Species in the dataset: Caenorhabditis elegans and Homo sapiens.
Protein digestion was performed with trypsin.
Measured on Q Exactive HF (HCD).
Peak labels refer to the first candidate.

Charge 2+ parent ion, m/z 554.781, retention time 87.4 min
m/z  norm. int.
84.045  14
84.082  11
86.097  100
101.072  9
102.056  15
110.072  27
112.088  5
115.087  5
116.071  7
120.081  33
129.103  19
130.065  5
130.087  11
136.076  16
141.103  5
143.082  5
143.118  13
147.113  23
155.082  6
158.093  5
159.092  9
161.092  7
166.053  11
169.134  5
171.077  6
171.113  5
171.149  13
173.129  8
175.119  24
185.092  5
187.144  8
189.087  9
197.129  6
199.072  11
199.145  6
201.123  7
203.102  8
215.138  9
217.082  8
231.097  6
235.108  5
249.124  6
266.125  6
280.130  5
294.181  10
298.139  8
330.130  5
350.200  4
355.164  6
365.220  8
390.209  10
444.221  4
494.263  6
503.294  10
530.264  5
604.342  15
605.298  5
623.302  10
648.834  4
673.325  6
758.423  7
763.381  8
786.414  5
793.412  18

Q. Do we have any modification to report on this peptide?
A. No, nothing to report.

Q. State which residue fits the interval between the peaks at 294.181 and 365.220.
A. Gap 71.039: alanine (A), residue mass 71.037.

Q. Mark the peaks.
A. 147.113 [y1], 294.181 [y2], 365.220 [y3], 494.263 [y4], 623.302 [y5], 793.412 [y7], 217.082 [b2], 129.103 [y1-H2O], 130.087 [y1-NH3], 605.298 [y5-H2O], 199.072 [b2-H2O], 298.139 [b3-H2O], 355.164 [b4-H2O], 102.056 [a1], 189.087 [a2], 143.118 [internal GI-CO], 171.113 [internal GI], 330.130 [internal EEA], 84.045 [imm. E-H2O], 84.082 [imm. K-NH3], 86.097 [imm. L/I], 120.081 [imm. F]

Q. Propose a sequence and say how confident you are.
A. ESVGIEEAFK (0.99)

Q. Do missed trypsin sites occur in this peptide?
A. No, none.

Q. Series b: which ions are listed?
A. b2.

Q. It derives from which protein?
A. Ras-related protein Rab (glo-1, G5EBF0, Caenorhabditis elegans), residues 161 to 170.

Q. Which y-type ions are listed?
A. y1, y2, y3, y4, y5 and y7.